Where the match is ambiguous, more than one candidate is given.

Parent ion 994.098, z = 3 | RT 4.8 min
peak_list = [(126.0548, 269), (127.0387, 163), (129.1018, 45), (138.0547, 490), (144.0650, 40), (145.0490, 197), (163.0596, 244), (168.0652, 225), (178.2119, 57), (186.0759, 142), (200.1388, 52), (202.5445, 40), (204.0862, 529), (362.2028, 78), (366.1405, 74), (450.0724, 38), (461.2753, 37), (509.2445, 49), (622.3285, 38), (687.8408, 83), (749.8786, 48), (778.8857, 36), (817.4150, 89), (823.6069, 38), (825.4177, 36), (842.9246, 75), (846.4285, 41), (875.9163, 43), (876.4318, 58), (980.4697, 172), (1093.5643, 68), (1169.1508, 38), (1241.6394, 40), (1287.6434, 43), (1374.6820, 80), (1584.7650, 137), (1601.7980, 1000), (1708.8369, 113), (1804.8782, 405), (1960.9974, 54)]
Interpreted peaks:
ion	m/z
y1-18	129.1018
ox HexNAc fragment	138.0547
ox HexNAc fragment	144.0650
ox HexNAc-2H2O	168.0652
ox HexNAc-H2O	186.0759
a2	200.1388
ox HexNAc	204.0862
y3	362.2028
ox HexHexNAc	366.1405
y4	461.2753
b5	509.2445
b6	622.3285
y12(2+)	687.8408
y7	817.4150
y8	980.4697
y9	1093.5643
y11	1287.6434
y12	1374.6820
Y0	1601.7980
Y1	1804.8782
Possible sequences:
* NISGHIYNQNVSQK with an N-glycan of composition HexNAc2Hex6 (+1378.476 Da); the site is not settled - strong, 90%

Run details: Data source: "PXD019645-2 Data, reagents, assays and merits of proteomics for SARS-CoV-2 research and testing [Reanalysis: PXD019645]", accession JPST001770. The digest was prepared with trypsin. Analysis was carried out on Orbitrap Fusion Lumos.